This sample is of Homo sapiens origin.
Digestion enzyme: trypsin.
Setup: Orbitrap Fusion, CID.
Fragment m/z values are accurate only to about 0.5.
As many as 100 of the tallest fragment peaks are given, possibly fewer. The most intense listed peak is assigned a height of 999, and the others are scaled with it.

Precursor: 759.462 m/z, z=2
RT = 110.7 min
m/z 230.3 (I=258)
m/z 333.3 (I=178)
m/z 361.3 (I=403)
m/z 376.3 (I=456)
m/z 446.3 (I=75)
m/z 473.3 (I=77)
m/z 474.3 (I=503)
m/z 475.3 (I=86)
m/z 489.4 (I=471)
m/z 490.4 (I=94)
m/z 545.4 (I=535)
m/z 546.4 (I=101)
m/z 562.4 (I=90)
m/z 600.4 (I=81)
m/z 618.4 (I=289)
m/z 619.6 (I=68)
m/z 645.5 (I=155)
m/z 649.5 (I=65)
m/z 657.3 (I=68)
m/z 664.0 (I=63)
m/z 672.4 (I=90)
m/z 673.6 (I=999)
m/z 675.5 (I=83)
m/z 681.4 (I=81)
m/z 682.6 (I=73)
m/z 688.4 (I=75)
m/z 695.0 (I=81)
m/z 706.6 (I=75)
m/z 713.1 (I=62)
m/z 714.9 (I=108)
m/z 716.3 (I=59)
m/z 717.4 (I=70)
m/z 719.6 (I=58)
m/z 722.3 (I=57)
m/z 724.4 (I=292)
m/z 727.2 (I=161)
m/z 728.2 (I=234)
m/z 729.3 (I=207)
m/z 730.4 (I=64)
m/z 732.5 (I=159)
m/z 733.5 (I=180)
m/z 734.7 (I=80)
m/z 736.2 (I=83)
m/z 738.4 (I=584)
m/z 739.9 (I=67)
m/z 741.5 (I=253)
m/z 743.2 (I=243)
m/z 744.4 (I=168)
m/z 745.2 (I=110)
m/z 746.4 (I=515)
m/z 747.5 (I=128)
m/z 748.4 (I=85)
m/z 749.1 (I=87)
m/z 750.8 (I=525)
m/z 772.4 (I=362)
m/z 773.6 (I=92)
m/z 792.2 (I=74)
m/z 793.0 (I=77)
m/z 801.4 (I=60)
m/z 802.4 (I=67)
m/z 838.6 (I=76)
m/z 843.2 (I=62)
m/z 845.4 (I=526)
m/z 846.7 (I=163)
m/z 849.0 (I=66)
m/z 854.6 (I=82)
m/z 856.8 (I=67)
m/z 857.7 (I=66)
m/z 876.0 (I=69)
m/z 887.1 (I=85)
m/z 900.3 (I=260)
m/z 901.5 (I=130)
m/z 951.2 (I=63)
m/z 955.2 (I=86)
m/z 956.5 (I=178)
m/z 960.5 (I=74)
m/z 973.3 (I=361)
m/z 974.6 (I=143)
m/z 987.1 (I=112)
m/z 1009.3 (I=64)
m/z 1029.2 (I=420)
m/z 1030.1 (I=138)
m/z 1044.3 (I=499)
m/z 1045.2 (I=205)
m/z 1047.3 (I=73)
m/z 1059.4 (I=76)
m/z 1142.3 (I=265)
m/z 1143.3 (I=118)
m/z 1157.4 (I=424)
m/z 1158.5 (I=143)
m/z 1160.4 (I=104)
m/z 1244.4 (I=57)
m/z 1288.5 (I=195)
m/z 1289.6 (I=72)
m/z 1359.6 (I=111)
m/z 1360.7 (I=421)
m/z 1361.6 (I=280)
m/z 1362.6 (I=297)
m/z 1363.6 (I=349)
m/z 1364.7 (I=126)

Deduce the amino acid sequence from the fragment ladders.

Since the precursor at m/z 759.462 has charge 2+, its neutral mass is 1516.909 Da.

Here is the y series, read from the C-terminus and starting from water plus a proton (19.018):
y1 376.3: +357.3 = K(+229.16)
y2 489.4: +113.1 = L/I
y3 618.4: +129.0 = E
y4 746.4: +128.0 = Q
y5 845.4: +99.0 = V
y6 973.3: +127.9 = Q
y7 1044.3: +71.0 = A
y8 1157.4: +113.1 = L/I
Remainder from the last y ion to MH+: 360.5 = M with the terminal +229.16

The b ions, taken from the N-terminus, build up from a proton (1.007):
b1 361.3: +360.3 = M with the terminal +229.16
b2 474.3: +113.0 = L/I
b3 545.4: +71.1 = A
b4 673.6: +128.2 = Q
b5 772.4: +98.8 = V
b6 900.3: +127.9 = Q
Remainder from the last b ion to MH+ minus water: 599.6 = an unassigned stretch

The match is (+229.16)-MLAQVQELK(+229.16) (calculated mass 1516.905 Da). Note that the steps do not separate L from I.

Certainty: 0.99
Marked peaks: 333.3 -> a1; 361.3 -> b1; 376.3 -> y1; 446.3 -> a2; 474.3 -> b2; 475.3 -> b2 13C; 489.4 -> y2; 490.4 -> y2 13C; 545.4 -> b3; 546.4 -> b3 13C; 600.4 -> y3-H2O; 618.4 -> y3; 673.6 -> b4; 746.4 -> y4; 747.5 -> y4 13C; 750.8 -> precursor-H2O++; 772.4 -> b5; 773.6 -> b5 13C; 845.4 -> y5; 900.3 -> b6; 956.5 -> y6-NH3; 973.3 -> y6; 1044.3 -> y7; 1045.2 -> y7 13C; 1157.4 -> y8; 1158.5 -> y8 13C